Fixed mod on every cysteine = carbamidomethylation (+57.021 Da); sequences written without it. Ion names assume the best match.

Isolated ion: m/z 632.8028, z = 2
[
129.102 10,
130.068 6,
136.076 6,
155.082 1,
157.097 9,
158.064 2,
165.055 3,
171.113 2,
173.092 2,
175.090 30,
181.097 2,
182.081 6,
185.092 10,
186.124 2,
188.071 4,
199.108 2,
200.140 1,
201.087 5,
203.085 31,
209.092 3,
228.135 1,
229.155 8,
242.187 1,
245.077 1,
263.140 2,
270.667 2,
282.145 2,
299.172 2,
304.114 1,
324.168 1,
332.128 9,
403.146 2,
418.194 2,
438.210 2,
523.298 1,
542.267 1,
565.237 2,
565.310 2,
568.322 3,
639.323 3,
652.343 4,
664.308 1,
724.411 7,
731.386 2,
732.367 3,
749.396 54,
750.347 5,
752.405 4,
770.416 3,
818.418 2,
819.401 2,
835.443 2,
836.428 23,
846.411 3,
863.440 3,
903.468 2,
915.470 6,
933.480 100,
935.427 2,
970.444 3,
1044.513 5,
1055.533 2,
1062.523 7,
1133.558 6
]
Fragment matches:
136.076  Imm-Y
157.097  internal PS-CO
173.092  internal AE-CO
175.090  a2
182.081  y1
185.092  internal PS
200.140  internal NL-CO
201.087  internal AE
203.085  b2
228.135  internal NL
282.145  internal PSP
332.128  b3
542.267  b10 2+
565.310  y4
568.322  internal PSRNL
639.323  internal PSPSRN
652.343  y5
731.386  y6-H2O
732.367  y6-NH3
749.396  y6
818.418  y7-H2O
819.401  y7-NH3
836.428  y7
915.470  y8-H2O
933.480  y8
970.444  b9
1044.513  y9-H2O
1062.523  y9
1133.558  y10
Best match: MAEPSPSRNLY, probability 99%
Elemental formula: C54H85N15O18S | Intensity explained: 77% | Taxon: Caenorhabditis elegans

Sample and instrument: This sample is of Caenorhabditis elegans origin. The sample: strain: syp-4::ha(ie29); gfp::cosa-1(meIs8); genotype: HA-tagged SYP-4, GFP-tagged COSA-1; material: meiotic nuclei from germline; time: young adult (48 hours after L1); medium: peptone-enriched nematode growth medium with E. coli OP50; treatment: bait: anti-HA antibody (SYP-4::HA); extract: anti-HA immunoprecipitation, in-gel digestion. Peptides were generated by digestion with chymotrypsin.